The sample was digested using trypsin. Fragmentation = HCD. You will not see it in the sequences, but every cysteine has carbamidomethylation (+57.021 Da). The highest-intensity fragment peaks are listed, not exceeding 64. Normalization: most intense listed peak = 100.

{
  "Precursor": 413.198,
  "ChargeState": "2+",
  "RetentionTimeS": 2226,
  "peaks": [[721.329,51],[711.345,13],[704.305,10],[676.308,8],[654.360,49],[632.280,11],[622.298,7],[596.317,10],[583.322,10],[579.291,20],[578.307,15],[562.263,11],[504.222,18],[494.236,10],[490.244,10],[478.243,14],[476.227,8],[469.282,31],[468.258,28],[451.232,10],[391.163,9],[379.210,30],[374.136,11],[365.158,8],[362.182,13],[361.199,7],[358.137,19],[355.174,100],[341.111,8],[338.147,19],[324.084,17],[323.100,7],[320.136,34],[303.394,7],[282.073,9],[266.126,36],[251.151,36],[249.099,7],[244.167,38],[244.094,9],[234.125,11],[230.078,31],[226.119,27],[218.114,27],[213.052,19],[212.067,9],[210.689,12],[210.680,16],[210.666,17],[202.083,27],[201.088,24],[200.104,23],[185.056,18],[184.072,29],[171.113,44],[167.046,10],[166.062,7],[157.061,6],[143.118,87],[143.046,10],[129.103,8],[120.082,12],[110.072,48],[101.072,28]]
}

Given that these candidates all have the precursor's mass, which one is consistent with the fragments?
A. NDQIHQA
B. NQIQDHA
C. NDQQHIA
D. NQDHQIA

Answer: A (NDQIHQA).

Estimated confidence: 0.99
Fragment matches:
* 101.072 = imm(Q)
* 110.072 = imm(H)
* 200.104 = y2-H2O
* 201.088 = y2-NH3
* 202.083 = a2
* 212.067 = b2-H2O
* 213.052 = b2-NH3
* 218.114 = y2
* 226.119 = y4-NH3++
* 230.078 = b2
* 338.147 = y3-NH3
* 341.111 = b3-NH3
* 355.174 = y3
* 358.137 = b3
* 379.210 = internal-QIH
* 451.232 = y4-NH3
* 468.258 = y4
* 494.236 = internal-DQIH
* 579.291 = y5-NH3
* 596.317 = y5
* 711.345 = y6